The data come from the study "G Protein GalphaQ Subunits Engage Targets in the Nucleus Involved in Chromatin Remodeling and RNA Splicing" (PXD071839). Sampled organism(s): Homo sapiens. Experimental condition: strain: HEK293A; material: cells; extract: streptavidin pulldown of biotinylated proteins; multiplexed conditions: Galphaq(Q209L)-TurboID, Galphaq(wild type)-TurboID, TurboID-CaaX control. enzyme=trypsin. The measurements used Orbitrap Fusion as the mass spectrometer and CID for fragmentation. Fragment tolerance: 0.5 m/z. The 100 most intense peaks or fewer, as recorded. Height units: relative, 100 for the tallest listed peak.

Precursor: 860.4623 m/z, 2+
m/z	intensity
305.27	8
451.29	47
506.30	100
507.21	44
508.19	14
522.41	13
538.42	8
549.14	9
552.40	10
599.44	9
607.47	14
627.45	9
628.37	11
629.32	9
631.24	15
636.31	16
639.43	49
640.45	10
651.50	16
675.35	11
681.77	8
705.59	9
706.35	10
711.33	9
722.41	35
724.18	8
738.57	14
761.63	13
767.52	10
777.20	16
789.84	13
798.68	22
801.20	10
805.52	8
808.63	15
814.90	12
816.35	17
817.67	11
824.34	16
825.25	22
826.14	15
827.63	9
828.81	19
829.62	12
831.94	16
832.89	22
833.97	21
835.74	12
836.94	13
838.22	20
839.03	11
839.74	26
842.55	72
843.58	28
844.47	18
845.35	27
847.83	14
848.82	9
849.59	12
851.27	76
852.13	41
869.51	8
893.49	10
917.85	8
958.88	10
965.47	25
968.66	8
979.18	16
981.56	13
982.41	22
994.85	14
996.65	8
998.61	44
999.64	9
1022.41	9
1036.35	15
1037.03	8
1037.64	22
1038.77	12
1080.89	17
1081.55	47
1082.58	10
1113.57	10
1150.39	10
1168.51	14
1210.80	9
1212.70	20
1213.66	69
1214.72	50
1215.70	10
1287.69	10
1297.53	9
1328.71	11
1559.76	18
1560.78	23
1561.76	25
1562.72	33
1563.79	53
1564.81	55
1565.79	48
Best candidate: [TMTpro]-SSQDEMVSTK[TMTpro]
Confidence: confident
Modifications: a TMTpro tag on the N-terminus and a TMTpro tag on K10; Formula: C59[13C]14H124N14[15N]4O26S; Monoisotopic mass: 1718.9006 Da; Error: +5.5 ppm; Intensity explained: 23%; Bond coverage: 7 of 9; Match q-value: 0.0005; Protein: E3 ubiquitin-protein ligase Praja-2 (PJA2, O43164); Position in protein: 259-268; Neutral mass: 1718.910 Da
Peaks accounted for:
mz,ion
451.29,a_2 or y_1
552.40,y_2
607.47,b_3
639.43,y_3
640.45,y_3+i
722.41,b_4
738.57,y_4
851.27,parent-H2O^2
869.51,y_5
965.47,b_6-NH3
981.56,y_6-NH3
982.41,b_6
998.61,y_6
999.64,y_6+i
1081.55,b_7
1082.58,b_7+i
1113.57,y_7
1168.51,b_8
1328.71,y_9